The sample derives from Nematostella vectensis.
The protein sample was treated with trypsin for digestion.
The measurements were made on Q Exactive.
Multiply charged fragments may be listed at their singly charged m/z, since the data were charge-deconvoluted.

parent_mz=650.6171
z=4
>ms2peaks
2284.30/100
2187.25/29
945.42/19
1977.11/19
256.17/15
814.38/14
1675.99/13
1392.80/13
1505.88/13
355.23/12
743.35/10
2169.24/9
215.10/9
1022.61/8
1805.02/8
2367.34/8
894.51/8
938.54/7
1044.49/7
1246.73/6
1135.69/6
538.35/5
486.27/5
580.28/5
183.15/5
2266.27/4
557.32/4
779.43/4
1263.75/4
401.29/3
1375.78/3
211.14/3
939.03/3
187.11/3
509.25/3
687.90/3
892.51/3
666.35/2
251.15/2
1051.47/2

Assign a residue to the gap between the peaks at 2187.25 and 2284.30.
The residue mass of proline (P) is 97.05, which matches the gap of 97.05.

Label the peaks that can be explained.
401.29 y3 +LLR
538.35 y4 +H
894.51 y7 +ENI
1022.61 y8 +K
1135.69 y9 +I
1263.75 y10 +Q
1392.80 y11 +E
1505.88 y12 +L
1675.99 y14 +GL
1805.02 y15 +E
938.54 y16++ +A
1977.11 y17 +T
2187.25 y19 +PL
2284.30 y20 +P
215.10 b2 +VD
1246.73 y10-NH3
1375.78 y11-NH3
2169.24 y19-H2O
2266.27 y20-H2O
2367.34 y21-H2O
187.11 a2
183.15 PL-CO internal
211.14 PL internal
251.15 IH internal

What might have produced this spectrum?
VDTPPLTAEGLLEQIKENIHLLR (0.99)

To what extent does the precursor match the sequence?
Calc. m/z 650.6168, error +0.5 ppm.

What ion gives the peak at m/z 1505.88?
m/z 1505.88 = y12; the last 12 residues (LEQIKENIHLLR), charge 1+.

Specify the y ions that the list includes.
y3, y4, y7, y8, y9, y10, y11, y12, y14, y15, y16, y17, y19 and y20.

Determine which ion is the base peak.
At m/z 2284.30 the ion is y20, which denotes the last 20 residues (PPLTAEGLLEQIKENIHLLR), charge 1+.